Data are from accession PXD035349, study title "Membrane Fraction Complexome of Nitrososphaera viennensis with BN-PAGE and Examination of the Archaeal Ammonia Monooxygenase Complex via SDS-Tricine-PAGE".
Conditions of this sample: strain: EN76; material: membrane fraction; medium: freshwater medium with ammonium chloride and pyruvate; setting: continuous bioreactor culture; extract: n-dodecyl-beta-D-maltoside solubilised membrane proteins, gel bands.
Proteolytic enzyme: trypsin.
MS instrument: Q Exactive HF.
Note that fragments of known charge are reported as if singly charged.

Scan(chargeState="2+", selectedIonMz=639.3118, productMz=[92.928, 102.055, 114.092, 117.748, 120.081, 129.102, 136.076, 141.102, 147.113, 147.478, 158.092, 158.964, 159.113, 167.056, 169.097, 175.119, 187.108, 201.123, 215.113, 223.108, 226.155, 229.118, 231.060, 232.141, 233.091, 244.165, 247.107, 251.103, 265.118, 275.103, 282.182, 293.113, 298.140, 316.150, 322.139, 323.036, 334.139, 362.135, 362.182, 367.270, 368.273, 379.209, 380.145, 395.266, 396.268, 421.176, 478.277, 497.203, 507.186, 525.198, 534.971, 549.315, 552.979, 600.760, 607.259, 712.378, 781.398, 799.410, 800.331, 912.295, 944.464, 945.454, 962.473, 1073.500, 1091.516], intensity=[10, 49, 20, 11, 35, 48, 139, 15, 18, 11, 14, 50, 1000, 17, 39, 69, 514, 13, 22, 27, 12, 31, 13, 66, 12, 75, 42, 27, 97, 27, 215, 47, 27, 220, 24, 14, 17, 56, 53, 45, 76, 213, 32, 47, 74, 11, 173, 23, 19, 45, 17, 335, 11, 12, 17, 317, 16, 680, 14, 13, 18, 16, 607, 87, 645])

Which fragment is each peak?
175.119 [y1] | 232.141 [y2] | 379.209 [y3] | 478.277 [y4] | 549.315 [y5] | 712.378 [y6] | 799.410 [y7] | 962.473 [y8] | 1091.516 [y9] | 187.108 [b2] | 316.150 [b3] | 158.092 [y1-NH3] | 215.113 [y2-NH3] | 362.182 [y3-NH3] | 781.398 [y7-H2O] | 944.464 [y8-H2O] | 945.454 [y8-NH3] | 1073.500 [y9-H2O] | 169.097 [b2-H2O] | 298.140 [b3-H2O] | 159.113 [a2] | 201.123 [VE-CO internal] | 223.108 [YS-CO internal] | 229.118 [VE internal] | 233.091 [YS-H2O internal] | 251.103 [YS internal] | 265.118 [EY-CO internal] | 275.103 [EY-H2O internal] | 293.113 [EY internal] | 322.139 [SYA internal] | 362.135 [EYS-H2O internal] | 380.145 [EYS internal] | 102.055 [imm(E)] | 120.081 [imm(F)] | 136.076 [imm(Y)]

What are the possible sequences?
SVEYSYAVFGR, 99%

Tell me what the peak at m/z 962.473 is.
m/z 962.473 corresponds to y8, i.e. the last 8 residues (YSYAVFGR), charge 1+.

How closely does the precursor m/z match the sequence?
Theory gives m/z 639.3117; the error is then +0.2 ppm.